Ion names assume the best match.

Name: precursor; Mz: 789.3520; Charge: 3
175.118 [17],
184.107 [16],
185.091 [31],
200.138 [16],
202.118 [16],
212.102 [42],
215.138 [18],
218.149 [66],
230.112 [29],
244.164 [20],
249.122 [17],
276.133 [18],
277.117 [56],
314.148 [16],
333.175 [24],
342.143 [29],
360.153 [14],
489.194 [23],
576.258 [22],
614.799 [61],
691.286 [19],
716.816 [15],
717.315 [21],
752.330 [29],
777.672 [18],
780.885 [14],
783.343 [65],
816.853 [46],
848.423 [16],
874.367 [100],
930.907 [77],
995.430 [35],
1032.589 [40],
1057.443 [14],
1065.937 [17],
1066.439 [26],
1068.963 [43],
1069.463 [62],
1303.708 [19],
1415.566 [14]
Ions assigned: y2 +AK at 218.149 | y3 +D at 333.175 | y5 +QD at 576.258 | y6 +D at 691.286 | y13++ at 716.816 | y14++ +A at 752.330 | y15++ +E at 816.853 | y16++ +D at 874.367 | y17++ +L at 930.907 | y18++ +E at 995.430 | y19++ +F at 1068.963 | b2 +QT at 230.112 | y2-H2O at 200.138 | b2-H2O at 212.102 | b3-NH3 at 360.153 | b4-NH3 at 489.194 | b19-H2O++ at 1065.937 | b19-NH3++ at 1066.439 | a2 at 202.118 | p-H2O+++ at 783.343 | int TF at 249.122 | int FE at 277.117 | y13++ isotope at 717.315 | y19++ isotope at 1069.463
Candidate: QTFELDEAAAAERQDDQDDAK (almost certain, 99%)
Modifications: none
Elemental formula: C96H148N28O42
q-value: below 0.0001
Protein match: Dedicator of cytokinesis 6 (DOCK6, A0A671V0T5)
Organism: Sparus aurata
Observed mass: 2365.034 Da
Residues the ladder does not order: Q1-T2, A9-D15, Q17-D18, A20-K21

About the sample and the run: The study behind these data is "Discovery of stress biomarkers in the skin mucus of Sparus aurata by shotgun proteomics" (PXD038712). The origin of the sample is Sparus aurata. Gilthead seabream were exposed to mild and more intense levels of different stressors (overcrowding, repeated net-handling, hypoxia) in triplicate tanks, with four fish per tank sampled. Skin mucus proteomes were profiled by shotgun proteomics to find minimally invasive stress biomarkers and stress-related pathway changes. Sample conditions: material: skin mucus; treatment: hypoxia. Proteolytic enzyme: trypsin. Run on Q Exactive.